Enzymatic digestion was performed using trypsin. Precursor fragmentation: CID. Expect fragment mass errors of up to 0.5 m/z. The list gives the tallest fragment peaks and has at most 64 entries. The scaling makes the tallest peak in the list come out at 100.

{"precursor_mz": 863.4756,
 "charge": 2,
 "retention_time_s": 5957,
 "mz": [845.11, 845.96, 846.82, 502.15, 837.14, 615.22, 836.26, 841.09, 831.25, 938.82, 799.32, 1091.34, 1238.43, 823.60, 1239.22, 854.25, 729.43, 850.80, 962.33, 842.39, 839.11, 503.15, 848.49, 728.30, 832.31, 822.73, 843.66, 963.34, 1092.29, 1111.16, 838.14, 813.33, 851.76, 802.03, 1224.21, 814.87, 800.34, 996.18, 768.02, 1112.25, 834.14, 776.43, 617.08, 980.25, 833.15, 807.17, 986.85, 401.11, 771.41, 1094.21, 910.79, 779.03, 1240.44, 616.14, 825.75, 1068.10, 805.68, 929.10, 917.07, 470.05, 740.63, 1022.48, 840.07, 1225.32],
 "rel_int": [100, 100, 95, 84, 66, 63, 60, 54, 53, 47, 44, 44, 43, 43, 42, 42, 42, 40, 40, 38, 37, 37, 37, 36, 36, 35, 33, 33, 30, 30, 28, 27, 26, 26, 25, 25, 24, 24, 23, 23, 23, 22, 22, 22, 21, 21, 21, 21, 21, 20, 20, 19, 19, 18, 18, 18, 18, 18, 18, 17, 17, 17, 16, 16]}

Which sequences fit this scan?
{"ETSGLFEYALLTILR": "near certain"}

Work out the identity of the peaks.
y3 +ILR = 401.11; y4 +T = 502.15; y5 +L = 615.22; y6 +L = 728.30; y7 +A = 799.32; y8 +Y = 962.33; y9 +E = 1091.34; y10 +F = 1238.43; b5-18 = 470.05; b6-18 = 617.08; b9-18 = 980.25; parent-18^2 = 854.25; y4 isotope = 503.15; y5 isotope = 616.14; y7 isotope = 800.34; y9 isotope = 1092.29

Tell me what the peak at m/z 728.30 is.
You are looking at y6 at m/z 728.30, which corresponds to the last 6 residues (LLTILR), charge 1+.

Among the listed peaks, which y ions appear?
y3, y4, y5, y6, y7, y8, y9 and y10.